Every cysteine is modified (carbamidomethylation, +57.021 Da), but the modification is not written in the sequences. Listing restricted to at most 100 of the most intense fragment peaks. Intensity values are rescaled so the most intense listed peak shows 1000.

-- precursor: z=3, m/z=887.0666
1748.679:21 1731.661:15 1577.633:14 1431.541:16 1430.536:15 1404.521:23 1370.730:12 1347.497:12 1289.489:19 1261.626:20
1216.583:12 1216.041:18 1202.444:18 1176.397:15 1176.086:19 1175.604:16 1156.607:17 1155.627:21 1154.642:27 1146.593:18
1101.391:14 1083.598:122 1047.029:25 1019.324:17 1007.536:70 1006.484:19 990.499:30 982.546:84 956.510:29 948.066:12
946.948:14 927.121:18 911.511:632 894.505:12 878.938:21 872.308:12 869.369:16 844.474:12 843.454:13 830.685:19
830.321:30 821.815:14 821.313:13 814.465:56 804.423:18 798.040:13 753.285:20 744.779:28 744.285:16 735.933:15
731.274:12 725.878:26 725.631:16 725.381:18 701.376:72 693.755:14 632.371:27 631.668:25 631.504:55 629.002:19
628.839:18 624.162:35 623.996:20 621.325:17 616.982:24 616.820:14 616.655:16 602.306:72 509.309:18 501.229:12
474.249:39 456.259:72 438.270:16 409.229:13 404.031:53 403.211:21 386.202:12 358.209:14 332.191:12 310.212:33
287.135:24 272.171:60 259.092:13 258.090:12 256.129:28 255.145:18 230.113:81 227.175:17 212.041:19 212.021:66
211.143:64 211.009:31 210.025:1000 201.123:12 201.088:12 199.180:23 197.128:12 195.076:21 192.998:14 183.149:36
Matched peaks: 911.511 y8, 1083.598 y10, 982.546 y9, 230.113 b2, 456.259 y8++, 701.376 y6, 602.306 y5, 272.171 y2, 814.465 y7, 474.249 y4, 310.212 PLV internal, 830.321 b16-H2O++, 744.779 b14-NH3++, 1154.642 y11, 287.135 b3, 1404.521 b13, 403.211 y3, 1155.627 y11 M+1, 1748.679 b17, 753.285 b14++, 1289.489 b12, 1202.444 b11, 509.309 PLVQA internal, 255.145 y2-NH3, 744.285 b14-H2O++, 438.270 PLVQ internal, 1731.661 b17-NH3, 693.755 b13-H2O++, 358.209 a4, 386.202 b4, 501.229 b5
Leading candidate: TQGVDGDHCMTSDTATAPLVQAMPR
P(correct): 99%
Close rivals: none close
Mods: only the fixed ones; Share of listed intensity explained: 41%; Protein: E3 ubiquitin-protein ligase TRIM35 (Trim35, Q8C006); Taxon: Mus musculus; Order taken from the database: T1-Q2, G6-T11, P24-R25

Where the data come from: The sample originates from Mus musculus. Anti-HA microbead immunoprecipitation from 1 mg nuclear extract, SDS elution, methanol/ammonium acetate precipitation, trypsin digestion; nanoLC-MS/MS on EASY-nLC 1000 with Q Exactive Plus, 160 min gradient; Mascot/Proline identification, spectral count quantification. Sample conditions: strain: E14TG2a embryonic stem cells; material: nuclear extract; genotype: control (no tagged E2F6); treatment: anti-HA immunoprecipitation. Measured on Q Exactive Plus.